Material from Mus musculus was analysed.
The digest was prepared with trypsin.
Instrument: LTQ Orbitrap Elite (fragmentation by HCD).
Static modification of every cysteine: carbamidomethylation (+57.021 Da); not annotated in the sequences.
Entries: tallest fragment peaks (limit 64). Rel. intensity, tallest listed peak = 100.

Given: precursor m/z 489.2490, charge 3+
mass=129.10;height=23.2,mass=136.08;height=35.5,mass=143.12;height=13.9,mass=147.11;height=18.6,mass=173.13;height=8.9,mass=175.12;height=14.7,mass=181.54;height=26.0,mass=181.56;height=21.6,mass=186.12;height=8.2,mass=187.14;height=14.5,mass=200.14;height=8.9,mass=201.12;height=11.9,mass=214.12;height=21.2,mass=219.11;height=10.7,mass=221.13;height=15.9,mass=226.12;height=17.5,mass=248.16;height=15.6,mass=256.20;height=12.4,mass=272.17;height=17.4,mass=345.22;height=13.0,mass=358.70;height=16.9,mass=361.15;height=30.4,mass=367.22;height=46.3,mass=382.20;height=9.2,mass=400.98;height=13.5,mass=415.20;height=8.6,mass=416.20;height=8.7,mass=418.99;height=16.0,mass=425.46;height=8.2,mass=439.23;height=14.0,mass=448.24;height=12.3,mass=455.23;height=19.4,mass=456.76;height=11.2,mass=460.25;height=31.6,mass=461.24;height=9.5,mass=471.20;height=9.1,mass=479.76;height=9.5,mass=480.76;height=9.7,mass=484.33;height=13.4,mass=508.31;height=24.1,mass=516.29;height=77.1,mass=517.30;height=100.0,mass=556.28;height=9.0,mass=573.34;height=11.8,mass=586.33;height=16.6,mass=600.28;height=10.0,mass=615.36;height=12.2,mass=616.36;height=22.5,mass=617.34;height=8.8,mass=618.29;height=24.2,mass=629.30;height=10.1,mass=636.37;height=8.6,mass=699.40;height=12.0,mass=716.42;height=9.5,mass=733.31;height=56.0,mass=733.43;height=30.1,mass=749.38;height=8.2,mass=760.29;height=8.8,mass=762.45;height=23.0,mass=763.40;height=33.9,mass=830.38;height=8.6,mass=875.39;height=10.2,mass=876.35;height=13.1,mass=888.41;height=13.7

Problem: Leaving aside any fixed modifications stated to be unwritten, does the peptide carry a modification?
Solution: Yes, it has deamidation on N4.

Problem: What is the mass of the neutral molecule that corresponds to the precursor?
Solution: (m/z − 1.00728) × 3 = 1464.725 Da.

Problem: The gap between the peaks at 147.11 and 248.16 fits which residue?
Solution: A residue mass of 101.05, that of threonine (T), matches the observed gap of 101.05.

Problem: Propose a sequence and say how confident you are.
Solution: KGPN(deam)GYDPQFITK (95%)

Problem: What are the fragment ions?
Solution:
147.11,y1
248.16,y2
508.31,y4
636.37,y5
733.43,y6
367.22,y6(2+)
186.12,b2
455.23,b5
618.29,b6
733.31,b7
830.38,b8
129.10,y1-H2O
358.70,y6-NH3(2+)
219.11,b5-H2O(2+)
600.28,b6-H2O
471.20,b9-NH3(2+)
136.08,immonium Y